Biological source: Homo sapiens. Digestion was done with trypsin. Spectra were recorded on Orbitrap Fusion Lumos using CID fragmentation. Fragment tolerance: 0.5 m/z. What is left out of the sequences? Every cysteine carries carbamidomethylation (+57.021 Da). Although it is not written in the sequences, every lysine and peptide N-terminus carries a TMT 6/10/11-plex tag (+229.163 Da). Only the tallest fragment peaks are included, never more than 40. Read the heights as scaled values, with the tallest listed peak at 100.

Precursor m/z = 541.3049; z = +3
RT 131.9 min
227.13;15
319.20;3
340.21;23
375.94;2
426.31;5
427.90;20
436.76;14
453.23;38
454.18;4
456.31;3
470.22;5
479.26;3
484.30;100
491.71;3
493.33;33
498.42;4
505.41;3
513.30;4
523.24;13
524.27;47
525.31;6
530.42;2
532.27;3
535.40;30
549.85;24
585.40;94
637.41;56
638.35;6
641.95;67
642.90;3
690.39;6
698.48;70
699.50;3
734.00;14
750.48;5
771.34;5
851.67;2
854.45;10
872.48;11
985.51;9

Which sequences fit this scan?
APDEETLIALLAH
Match confidence: very strong

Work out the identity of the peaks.
227.13 -> y2, 340.21 -> y3, 453.23 -> y4, 524.27 -> y5, 637.41 -> y6, 319.20 -> y6++, 750.48 -> y7, 375.94 -> y7++, 851.67 -> y8, 426.31 -> y8++, 513.30 -> b3, 771.34 -> b5, 872.48 -> b6, 436.76 -> b6++, 985.51 -> b7, 493.33 -> b7++, 549.85 -> b8++, 585.40 -> b9++, 641.95 -> b10++, 698.48 -> b11++, 734.00 -> b12++, 854.45 -> b6-H2O, 427.90 -> b6-H2O++, 484.30 -> b7-H2O++, 535.40 -> precursor-H2O+++, 454.18 -> y4 isotope, 525.31 -> y5 isotope, 638.35 -> y6 isotope

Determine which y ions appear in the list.
y2, y3, y4, y5, y6, y7 and y8.